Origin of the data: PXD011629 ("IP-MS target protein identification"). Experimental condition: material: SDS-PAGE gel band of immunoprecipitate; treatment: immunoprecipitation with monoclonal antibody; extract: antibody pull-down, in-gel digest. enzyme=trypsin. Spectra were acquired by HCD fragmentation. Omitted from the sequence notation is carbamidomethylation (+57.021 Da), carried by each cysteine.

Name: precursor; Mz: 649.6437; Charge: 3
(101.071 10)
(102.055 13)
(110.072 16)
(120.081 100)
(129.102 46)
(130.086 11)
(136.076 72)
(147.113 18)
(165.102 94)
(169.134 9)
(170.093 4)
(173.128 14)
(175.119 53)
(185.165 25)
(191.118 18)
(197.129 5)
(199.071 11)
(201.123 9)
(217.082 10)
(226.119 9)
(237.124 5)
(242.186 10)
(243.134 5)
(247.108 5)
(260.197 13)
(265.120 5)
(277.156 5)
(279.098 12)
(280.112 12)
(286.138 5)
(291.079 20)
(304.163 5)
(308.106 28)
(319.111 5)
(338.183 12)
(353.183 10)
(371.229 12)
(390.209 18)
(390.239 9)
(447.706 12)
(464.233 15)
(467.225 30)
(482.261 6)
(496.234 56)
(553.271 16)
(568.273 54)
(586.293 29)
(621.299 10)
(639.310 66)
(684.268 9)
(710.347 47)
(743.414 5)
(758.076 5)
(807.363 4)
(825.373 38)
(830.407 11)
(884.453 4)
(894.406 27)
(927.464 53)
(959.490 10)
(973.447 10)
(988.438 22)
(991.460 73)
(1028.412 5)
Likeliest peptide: LKEIQMSEYDAATYER
Posterior probability: 0.99
Other contenders: none in contention
Modified residues: none
Precursor error: +0.1 ppm
Explained intensity: 35%
Bonds covered: 11 of 15
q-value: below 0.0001
From protein: von Willebrand factor A domain-containing protein 8 (VWA8, A3KMH1)
Location: 1627-1642
Protein's organism: Homo sapiens
Annotated peaks: 175.119 (y1+) | 304.163 (y2+) | 467.225 (y3+) | 568.273 (y4+) | 639.310 (y5+) | 710.347 (y6+) | 825.373 (y7+) | 988.438 (y8+) | 242.186 (b2+) | 371.229 (b3+) | 743.414 (b6+) | 959.490 (b8+) | 621.299 (y5-H2O+) | 807.363 (y7-H2O+) | 553.271 (b9-NH3++) | 101.071 (immonium Q) | 102.055 (immonium E) | 136.076 (immonium Y)